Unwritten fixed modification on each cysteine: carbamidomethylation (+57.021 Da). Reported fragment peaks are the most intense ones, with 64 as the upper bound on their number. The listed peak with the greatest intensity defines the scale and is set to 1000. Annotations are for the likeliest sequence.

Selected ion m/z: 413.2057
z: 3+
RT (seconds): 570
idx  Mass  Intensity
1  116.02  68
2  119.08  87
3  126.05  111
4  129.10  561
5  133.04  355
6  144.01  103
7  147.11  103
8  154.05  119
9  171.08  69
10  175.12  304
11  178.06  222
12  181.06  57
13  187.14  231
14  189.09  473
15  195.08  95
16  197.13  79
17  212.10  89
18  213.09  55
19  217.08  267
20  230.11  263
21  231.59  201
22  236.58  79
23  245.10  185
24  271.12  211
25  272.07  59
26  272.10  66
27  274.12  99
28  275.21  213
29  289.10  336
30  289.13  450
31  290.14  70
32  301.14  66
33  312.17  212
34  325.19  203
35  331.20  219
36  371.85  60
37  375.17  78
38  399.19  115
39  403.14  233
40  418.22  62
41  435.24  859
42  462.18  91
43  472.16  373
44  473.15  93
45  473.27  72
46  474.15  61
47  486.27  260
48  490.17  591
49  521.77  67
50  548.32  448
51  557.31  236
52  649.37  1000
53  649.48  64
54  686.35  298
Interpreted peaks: {"649.37": "y5", "435.24": "y3", "490.17": "b4", "129.10": "y1-H2O", "289.13": "int CK", "548.32": "y4", "472.16": "b4-H2O", "133.04": "a1", "289.10": "b2", "403.14": "b3", "275.21": "y2", "325.19": "y5++", "147.11": "y1", "274.12": "int IC", "462.18": "a4", "418.22": "y3-NH3", "272.07": "b2-NH3"}
Suggested sequence: CQNSVTICKK, probability 0.99
Modified residues: only the fixed ones; Elemental formula: C49H88N16O17S2; Backbone bonds with an ion: 8 of 9; Order not fixed by the main ion series: C1-Q2

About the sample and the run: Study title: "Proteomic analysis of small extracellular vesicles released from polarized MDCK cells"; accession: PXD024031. Organism of origin: Canis lupus familiaris. Recorded for this sample: strain: MDCK; material: small extracellular vesicles (100,000 g pellet) from conditioned medium; medium: culture medium without fetal bovine serum. Cleavage enzyme: trypsin. The spectra were recorded on Q Exactive.